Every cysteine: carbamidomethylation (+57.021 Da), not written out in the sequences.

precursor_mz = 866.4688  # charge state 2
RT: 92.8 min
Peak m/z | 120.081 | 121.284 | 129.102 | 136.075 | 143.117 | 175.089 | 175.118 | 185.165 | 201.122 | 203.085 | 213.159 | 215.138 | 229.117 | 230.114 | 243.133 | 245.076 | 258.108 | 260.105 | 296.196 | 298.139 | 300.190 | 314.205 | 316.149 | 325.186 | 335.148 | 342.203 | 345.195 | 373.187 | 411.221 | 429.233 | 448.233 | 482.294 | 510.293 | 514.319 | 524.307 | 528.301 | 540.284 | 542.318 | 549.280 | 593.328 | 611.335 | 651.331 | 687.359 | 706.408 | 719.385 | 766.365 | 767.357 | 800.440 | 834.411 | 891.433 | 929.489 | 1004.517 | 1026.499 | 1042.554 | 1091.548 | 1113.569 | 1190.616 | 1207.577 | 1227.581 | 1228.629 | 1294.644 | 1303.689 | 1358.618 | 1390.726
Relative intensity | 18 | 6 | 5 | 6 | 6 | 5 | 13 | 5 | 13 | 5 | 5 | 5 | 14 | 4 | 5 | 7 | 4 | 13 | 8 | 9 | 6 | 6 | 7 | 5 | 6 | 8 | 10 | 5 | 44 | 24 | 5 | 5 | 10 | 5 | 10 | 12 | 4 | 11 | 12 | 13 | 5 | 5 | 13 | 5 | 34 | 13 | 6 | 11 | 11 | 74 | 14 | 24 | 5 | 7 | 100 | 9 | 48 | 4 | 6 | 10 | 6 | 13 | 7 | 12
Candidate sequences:
  IDLSLVSIGDGITLCR (0.99)
Modified residues: only the fixed ones
Calculated monoisotopic mass: 1730.9237 Da
Share of listed intensity explained: 67%
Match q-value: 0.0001
Protein match: Caffeoyl-CoA O-methyltransferase (AXG93_3114s1110, A0A176W836)
Species: Marchantia polymorpha
Order not fixed by the main ion series: I1-D2, G11-I12
What each peak is: y1+ at 175.12; y2+ at 335.15; y3+ at 448.23; y4+ at 549.28; y6+ at 719.39; y7+ at 834.41; y8+ at 891.43; y9+ at 1004.52; y10+ at 1091.55; y11+ at 1190.62; y12+ at 1303.69; y13+ at 1390.73; b2+ at 229.12; b3+ at 342.20; b4+ at 429.23; b5+ at 542.32; y13-NH3++ at 687.36; b4-H2O+ at 411.22; b5-H2O+ at 524.31; a2+ at 201.12; a3+ at 314.21; a5+ at 514.32; int(LV-CO) at 185.17; int(LV) at 213.16; int(IT) at 215.14; int(DLS-H2O) at 298.14; int(SLV) at 300.19; int(DLS) at 316.15

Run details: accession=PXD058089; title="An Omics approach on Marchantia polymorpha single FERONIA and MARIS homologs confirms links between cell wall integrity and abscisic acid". The material is from Marchantia polymorpha. Sample conditions: run type: fraction series; material: thallus with rhizoids; pooled conditions: Tak-1, Tak-2, Mpfer-1, Mpmri-1; extract: strong cation exchange fractionation; fraction: SCX fraction 7. The peptides result from digestion with trypsin. Peptides were fragmented with HCD and the spectra were recorded on Q Exactive Plus.